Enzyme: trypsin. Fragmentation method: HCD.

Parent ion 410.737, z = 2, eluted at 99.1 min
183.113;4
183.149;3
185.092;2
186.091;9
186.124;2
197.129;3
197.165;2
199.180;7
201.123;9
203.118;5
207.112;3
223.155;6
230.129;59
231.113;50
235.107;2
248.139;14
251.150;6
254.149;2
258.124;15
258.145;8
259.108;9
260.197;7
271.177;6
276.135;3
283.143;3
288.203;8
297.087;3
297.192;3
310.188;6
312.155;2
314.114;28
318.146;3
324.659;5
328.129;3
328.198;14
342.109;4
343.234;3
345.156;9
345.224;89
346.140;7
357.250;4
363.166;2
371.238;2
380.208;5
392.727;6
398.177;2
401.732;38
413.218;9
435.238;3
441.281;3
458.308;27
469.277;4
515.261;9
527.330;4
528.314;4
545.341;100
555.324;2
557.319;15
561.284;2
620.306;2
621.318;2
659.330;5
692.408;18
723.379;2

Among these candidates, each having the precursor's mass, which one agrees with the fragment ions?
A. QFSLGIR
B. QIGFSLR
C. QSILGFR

The answer is A, QFSLGIR. Number of matched b and y ions: 7 for A, 2 for B and 1 for C.

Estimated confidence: very high
Marked peaks:
y2 +IR	288.203
y3 +G	345.224
y4 +L	458.308
y5 +S	545.341
y6 +F	692.408
b2 +QF	276.135
b3 +S	363.166
y2-NH3	271.177
y3-NH3	328.198
y4-NH3	441.281
y5-H2O	527.330
y5-NH3	528.314
b2-H2O	258.124
b2-NH3	259.108
b3-H2O	345.156
b3-NH3	346.140
b5-H2O	515.261
a2	248.139
precursor-H2O^2+	401.732
int SL-H2O	183.113
int SL	201.123
int FS-CO	207.112
int FS	235.107
int SLG	258.145